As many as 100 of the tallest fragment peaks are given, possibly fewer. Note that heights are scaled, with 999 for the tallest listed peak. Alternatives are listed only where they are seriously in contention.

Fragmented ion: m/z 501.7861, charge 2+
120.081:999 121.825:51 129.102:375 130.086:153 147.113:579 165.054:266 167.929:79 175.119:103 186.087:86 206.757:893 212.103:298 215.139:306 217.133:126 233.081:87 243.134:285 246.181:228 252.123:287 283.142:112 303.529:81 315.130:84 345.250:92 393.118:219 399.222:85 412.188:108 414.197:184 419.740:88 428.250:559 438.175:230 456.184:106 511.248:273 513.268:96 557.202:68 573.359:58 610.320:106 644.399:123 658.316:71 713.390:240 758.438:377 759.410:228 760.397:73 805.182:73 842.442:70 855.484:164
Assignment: FPNAEVVVK
Reliability: confident, 99%
Chemical formula: C47H75N11O13; Precursor mass error: +3.1 ppm; Bonds covered: 7 of 8; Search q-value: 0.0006; From protein: Membrane-bound hydrogenase subunit beta (mbhK, Q8U0Z7); Protein's organism: Pyrococcus furiosus; Stretches of unproven order: E5-V6
Marked peaks: 147.113 y(1); 246.181 y(2); 345.250 y(3); 573.359 y(5); 644.399 y(6); 758.438 y(7); 855.484 y(8); 428.250 y(8) 2+; 658.316 b(6); 129.102 y(1)-H2O; 130.086 y(1)-NH3; 419.740 y(8)-NH3 2+; 217.133 a(2); 283.142 int PNA; 315.130 int NAE; 399.222 int AEVV; 414.197 int NAEV; 511.248 int PNAEV; 610.320 int PNAEVV; 120.081 imm. F

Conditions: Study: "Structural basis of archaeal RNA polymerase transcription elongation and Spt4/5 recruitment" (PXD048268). The biological source of the sample is Pyrococcus furiosus. Sample conditions: strain: HisOnly; material: His-tag affinity eluate from cell lysate; genotype: plasmid expressing 6xHis-tag only; treatment: pulldown bait: His-tag only (control); time: 12 hours growth; medium: half-strength SME with yeast extract, peptone, pyruvate; setting: 95 °C, anaerobic. The protease used was trypsin. Measured on Q Exactive HF.